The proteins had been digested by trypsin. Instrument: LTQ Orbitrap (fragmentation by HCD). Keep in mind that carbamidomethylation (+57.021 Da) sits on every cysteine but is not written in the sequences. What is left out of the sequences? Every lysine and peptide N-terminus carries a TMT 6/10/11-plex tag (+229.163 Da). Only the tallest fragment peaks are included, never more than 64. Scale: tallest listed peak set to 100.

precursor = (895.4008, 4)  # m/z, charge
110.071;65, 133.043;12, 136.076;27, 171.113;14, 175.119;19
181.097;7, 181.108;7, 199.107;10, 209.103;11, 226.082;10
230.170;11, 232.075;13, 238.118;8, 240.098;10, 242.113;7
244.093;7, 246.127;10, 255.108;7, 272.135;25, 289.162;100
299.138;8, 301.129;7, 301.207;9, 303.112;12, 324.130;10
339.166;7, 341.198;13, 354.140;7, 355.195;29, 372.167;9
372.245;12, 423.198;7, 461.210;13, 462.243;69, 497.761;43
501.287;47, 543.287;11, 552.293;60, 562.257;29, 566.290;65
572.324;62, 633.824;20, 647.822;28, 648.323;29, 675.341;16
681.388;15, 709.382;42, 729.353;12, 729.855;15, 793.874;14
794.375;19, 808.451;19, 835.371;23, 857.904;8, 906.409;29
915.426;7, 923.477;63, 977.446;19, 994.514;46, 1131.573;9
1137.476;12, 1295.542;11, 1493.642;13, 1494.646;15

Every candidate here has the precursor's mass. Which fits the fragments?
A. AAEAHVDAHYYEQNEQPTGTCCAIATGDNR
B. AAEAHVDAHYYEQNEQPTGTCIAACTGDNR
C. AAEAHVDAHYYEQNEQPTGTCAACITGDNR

Answer: C, AAEAHVDAHYYEQNEQPTGTCAACITGDNR.

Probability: 0.99
Fragment annotation: {"y2+": 289.162, "b7++": 462.243, "b9++": 566.290, "H immonium": 110.071, "b7+": 923.477, "b4+": 572.324, "b3+": 501.287, "b8+": 994.514, "b8++": 497.761, "b5+": 709.382, "b5++": 355.195, "y5+": 562.257, "y8+": 906.409, "b10++ M+1": 648.323, "b10++": 647.822, "Y immonium": 136.076, "y2-NH3+": 272.135, "y7+": 835.371, "y1+": 175.119, "y9+": 977.446, "b12++ M+1": 794.375, "b6+": 808.451, "y6+": 675.341, "y14+ M+1": 1494.646, "b11++ M+1": 729.855, "a5+": 681.388, "b12++": 793.874, "internal PT-CO": 171.113, "y4+": 461.210, "internal CA": 232.075, "y14+": 1493.642, "internal CAA": 303.112, "b2+": 372.245, "C(cam) immonium": 133.043, "y10+": 1137.476, "b11++": 729.353, "internal AH": 209.103, "intact tag": 230.170, "y12+": 1295.542, "internal PT": 199.107, "internal NE-H2O": 226.082, "internal DAH": 324.130, "b1+": 301.207, "b9+": 1131.573, "internal AHY": 372.167, "b13++": 857.904, "internal AH-CO": 181.108, "internal HY": 301.129, "internal PT-H2O": 181.097, "internal AHVD": 423.198, "internal NE": 244.093}